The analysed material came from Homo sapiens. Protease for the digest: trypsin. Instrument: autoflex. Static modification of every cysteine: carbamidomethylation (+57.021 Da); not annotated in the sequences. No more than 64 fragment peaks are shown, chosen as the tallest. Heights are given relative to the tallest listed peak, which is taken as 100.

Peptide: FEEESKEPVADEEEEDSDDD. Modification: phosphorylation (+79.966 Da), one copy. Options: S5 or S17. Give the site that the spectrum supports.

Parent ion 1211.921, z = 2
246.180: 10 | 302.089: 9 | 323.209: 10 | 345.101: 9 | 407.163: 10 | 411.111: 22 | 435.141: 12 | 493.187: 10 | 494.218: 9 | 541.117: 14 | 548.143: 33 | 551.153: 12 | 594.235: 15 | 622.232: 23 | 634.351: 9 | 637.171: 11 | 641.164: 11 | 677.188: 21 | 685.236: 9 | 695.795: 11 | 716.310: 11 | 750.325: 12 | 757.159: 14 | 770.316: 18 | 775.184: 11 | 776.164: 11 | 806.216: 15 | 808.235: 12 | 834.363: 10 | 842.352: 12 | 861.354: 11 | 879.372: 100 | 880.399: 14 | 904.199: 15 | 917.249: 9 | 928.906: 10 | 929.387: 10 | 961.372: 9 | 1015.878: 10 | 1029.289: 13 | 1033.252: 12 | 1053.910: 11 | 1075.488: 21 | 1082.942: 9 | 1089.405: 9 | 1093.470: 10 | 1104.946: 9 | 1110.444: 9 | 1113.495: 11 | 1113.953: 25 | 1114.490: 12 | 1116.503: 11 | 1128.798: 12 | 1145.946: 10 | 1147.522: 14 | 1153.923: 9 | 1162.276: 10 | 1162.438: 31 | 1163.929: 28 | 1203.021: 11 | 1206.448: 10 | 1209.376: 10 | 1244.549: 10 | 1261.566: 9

S17 bears the modification, and the peptide is FEEESKEPVADEEEEDS[+79.9663]DDD. S17, not S5, is consistent with b5 at 622.232, b7 at 879.372 and b9 at 1075.488.

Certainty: firm, 99%
Peak labels: 541.117 [internal-EEDS[+79.9663]]; 548.143 [y5-H3PO4]; 594.235 [a5]; 622.232 [b5]; 677.188 [y6-H3PO4]; 695.795 [b12²⁺]; 750.325 [b6]; 757.159 [y6-H2O]; 806.216 [y7-H3PO4]; 861.354 [b7-H2O]; 879.372 [b7]; 904.199 [y7]; 1033.252 [y8]; 1075.488 [b9]; 1089.405 [y19-H3PO4²⁺]; 1162.276 [y9]; 1244.549 [b11-NH3]; 1261.566 [b11]